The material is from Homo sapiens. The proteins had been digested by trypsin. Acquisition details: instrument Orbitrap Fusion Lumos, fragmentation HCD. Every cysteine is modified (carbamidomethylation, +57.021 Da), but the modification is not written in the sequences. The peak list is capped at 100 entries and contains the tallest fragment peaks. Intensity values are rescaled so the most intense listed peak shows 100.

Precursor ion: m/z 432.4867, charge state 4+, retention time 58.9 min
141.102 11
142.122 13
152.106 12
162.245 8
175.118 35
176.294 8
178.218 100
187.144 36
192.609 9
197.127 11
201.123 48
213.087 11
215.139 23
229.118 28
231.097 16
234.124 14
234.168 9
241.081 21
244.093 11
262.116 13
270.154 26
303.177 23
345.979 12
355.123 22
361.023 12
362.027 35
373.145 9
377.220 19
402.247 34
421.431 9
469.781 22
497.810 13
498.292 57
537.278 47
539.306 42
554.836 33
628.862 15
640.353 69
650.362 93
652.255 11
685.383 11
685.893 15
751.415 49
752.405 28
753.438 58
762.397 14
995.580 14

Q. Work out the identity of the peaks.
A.
175.118: y1 +R
303.177: y2 +Q
402.247: y3 +V
539.306: y4 +H
270.154: y4++
640.353: y5 +T
753.438: y6 +L
377.220: y6++
995.580: y7 +K[GG]
498.292: y7++
554.836: y8++ +L
685.383: y10++ +NF
229.118: b2 +VE
201.123: a2
187.144: int(LT-CO)
197.127: int(LT-H2O)
215.139: int(LT)
234.124: int(NF-CO)
244.093: int(EN)
262.116: int(NF)

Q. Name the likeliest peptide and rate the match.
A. VEENFLK[GG]LTHVQR
Estimated confidence: high
Lower-ranked matches: -

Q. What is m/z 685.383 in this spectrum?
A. Ion y10++ is the peak at m/z 685.383: the last 10 residues (NFLKLTHVQR), charge 2+.

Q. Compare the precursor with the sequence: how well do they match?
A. m/z (calc) = 432.4863; error = +0.9 ppm.

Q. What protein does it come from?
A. PAT complex subunit CCDC47 (CCDC47, Q96A33), residues 413 to 425.